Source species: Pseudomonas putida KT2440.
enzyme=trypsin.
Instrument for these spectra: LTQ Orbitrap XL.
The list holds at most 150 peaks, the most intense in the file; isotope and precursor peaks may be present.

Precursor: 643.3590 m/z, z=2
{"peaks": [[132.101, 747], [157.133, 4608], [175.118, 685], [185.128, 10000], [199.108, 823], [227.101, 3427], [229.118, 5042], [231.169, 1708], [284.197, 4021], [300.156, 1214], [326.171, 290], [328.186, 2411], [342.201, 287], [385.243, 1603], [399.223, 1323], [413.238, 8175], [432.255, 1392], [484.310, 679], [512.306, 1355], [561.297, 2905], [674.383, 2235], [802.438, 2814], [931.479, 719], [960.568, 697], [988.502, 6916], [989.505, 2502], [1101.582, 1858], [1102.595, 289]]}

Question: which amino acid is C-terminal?
R, arginine.

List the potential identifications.
LALGEQLESAVR
Estimated confidence: 99%

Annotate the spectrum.
y1 +R 175.118, y4 +SAV 432.255, y5 +E 561.297, y6 +L 674.383, y7 +Q 802.438, y8 +E 931.479, y9 +G 988.502, y10 +L 1101.582, b2 +LA 185.128, a2 157.133, internal-LGE 300.156, y9+i 989.505

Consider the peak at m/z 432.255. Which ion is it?
m/z 432.255 is identified as y4, representing the last 4 residues (SAVR), charge 1+.

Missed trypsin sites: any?
None were missed.

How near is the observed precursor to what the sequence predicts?
A theoretical m/z of 643.3592 puts the error at -0.2 ppm.

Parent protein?
hydroxymethylpyrimidine kinase (thiD, Q88DP2), residues 222 to 233.